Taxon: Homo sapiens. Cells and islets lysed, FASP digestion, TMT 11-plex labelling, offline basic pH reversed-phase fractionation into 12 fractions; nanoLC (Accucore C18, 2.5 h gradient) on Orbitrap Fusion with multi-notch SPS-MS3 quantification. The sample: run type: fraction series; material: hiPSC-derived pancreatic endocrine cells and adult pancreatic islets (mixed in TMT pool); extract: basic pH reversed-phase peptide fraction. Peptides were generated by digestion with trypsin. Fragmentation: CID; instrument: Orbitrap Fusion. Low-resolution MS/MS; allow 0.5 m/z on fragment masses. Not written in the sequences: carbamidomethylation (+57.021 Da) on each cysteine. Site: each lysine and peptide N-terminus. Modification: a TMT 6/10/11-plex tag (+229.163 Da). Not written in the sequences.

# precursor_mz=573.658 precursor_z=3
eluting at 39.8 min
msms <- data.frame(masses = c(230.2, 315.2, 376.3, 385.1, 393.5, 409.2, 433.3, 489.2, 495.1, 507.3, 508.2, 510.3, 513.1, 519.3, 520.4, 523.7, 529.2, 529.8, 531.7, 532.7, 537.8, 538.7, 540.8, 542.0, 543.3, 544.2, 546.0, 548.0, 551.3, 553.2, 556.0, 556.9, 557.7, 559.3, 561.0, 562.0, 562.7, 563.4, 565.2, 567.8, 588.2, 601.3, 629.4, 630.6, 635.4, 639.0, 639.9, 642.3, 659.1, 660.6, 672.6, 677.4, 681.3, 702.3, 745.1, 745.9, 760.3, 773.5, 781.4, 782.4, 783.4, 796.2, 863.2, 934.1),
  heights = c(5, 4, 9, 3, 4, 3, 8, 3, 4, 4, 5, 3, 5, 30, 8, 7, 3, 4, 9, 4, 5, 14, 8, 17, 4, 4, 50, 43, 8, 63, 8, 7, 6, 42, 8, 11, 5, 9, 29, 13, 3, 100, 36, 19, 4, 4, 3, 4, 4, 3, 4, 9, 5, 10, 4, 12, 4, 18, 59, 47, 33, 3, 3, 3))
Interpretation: SSDGTWARPVGK
Posterior probability: 99%
Theoretical neutral mass: 1717.9517 Da; Neutral mass: 1717.952 Da
Matched peaks:
- 376.3: y1
- 433.3: y2
- 629.4: y4
- 601.3: y9^2+
- 702.3: y11^2+
- 519.3: b3
- 677.4: b5
- 546.0: b8^2+
- 563.4: y8-H2O^2+
- 567.8: prec-H2O^3+
- 520.4: b3 13C
- 630.6: y4 13C